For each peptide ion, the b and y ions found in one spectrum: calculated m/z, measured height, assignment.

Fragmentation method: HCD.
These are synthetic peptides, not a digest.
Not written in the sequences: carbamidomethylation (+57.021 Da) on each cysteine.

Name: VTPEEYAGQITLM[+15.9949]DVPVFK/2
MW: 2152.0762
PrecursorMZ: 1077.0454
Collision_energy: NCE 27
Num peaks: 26
147.113 2 y(1)
201.123 3 b(2)
294.181 13 y(2)
427.219 3 b(4)
490.302 67 y(4)
556.261 7 b(5)
589.371 11 y(5)
704.398 6 y(6)
719.325 6 b(6)
790.362 9 b(7)
851.433 9 y(7)
964.517 7 y(8)
975.442 8 b(9)
976.987 100 y(17)++
1027.511 4 y(18)++
1065.565 28 y(9)
1088.526 8 b(10)
1178.649 21 y(10)
1189.573 2 b(11)
1302.658 3 b(12)
1306.708 7 y(11)
1363.729 29 y(12)
1434.766 18 y(13)
1597.829 10 y(14)
1663.788 6 b(15)
1726.872 3 y(15)

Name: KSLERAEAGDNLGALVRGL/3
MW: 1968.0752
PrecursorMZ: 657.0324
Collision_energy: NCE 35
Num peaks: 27
132.102 2 y(1)
216.134 2 b(2)
279.192 2 y(5)++
345.224 6 y(3)
407.725 3 b(7)++
443.243 2 b(8)++
444.293 16 y(4)
471.754 2 b(9)++
529.267 12 b(10)++
557.377 19 y(5)
586.289 18 b(11)++
628.414 20 y(6)
642.831 4 b(12)++
671.341 2 b(13)++
685.436 100 y(7)
706.860 2 b(14)++
756.418 3 y(15)++
798.520 11 y(8)
814.442 4 b(7)
820.939 3 y(16)++
877.481 7 y(17)++
885.479 2 b(8)
920.997 22 y(18)++
942.500 2 b(9)
1057.527 9 b(10)
1084.611 2 y(11)
1171.570 8 b(11)

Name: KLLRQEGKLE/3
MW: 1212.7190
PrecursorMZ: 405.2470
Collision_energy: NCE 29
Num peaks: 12
148.060 26 y(1)
242.186 2 b(2)
261.145 18 y(2)
389.239 1 y(3)
413.251 26 b(7)++
430.235 4 y(7)++
446.261 5 y(4)
477.298 11 b(8)++
486.777 58 y(8)++
533.840 7 b(9)++
543.319 100 y(9)++
825.494 15 b(7)

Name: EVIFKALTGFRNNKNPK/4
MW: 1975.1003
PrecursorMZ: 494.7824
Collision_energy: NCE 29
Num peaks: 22
229.118 9 b(2)
244.166 21 y(2)
358.208 5 y(3)
358.865 4 y(9)+++
392.548 18 y(10)+++
430.242 2 y(11)+++
480.282 1 b(9)++
496.620 40 y(13)+++
509.283 7 y(8)++
537.794 61 y(9)++
540.307 9 b(14)+++
545.642 91 y(14)+++
578.321 2 b(15)+++
583.337 80 y(15)+++
588.318 100 y(10)++
600.346 2 y(5)
616.360 5 y(16)+++
644.860 19 y(11)++
680.378 51 y(12)++
688.403 1 b(6)
744.426 20 y(13)++
817.960 6 y(14)++

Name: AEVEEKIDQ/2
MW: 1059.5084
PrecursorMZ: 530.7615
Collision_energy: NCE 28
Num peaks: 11
147.076 7 y(1)
201.087 79 b(2)
262.103 13 y(2)
300.155 12 b(3)
430.722 18 y(7)++
503.282 16 y(4)
632.325 42 y(5)
761.368 82 y(6)
799.420 8 b(7)
860.436 100 y(7)
914.447 9 b(8)

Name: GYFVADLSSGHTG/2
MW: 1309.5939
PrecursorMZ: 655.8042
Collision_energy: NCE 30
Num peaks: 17
177.087 2 y(2)
221.092 48 b(2)
314.146 18 y(3)
368.160 100 b(3)
371.167 12 y(4)
458.199 22 y(5)
467.229 11 b(4)
538.266 3 b(5)
545.231 34 y(6)
545.762 2 y(11)++
653.293 2 b(6)
658.315 24 y(7)
766.377 1 b(7)
773.342 40 y(8)
844.380 92 y(9)
943.448 35 y(10)
1090.516 12 y(11)

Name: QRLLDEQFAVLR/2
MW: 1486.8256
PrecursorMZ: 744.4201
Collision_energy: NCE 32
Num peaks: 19
175.119 66 y(1)
285.167 14 b(2)
288.203 7 y(2)
387.271 5 y(3)
442.235 10 b(7)++
551.288 8 b(9)++
605.377 5 y(5)
626.362 100 b(5)
680.391 7 y(11)++
733.436 8 y(6)
755.405 15 b(6)
862.478 97 y(7)
883.463 8 b(7)
977.505 28 y(8)
1090.589 10 y(9)
1101.569 8 b(9)
1200.637 18 b(10)
1203.673 33 y(10)
1313.721 20 b(11)

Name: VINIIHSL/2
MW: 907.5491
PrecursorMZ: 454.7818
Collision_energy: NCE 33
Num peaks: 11
110.071 38 Imm-H
132.102 4 y(1)
213.160 28 b(2)
219.134 5 y(2)
327.203 13 b(3)
356.193 100 y(3)
440.287 2 b(4)
469.277 25 y(4)
582.361 10 y(5)
696.404 50 y(6)
809.488 10 y(7)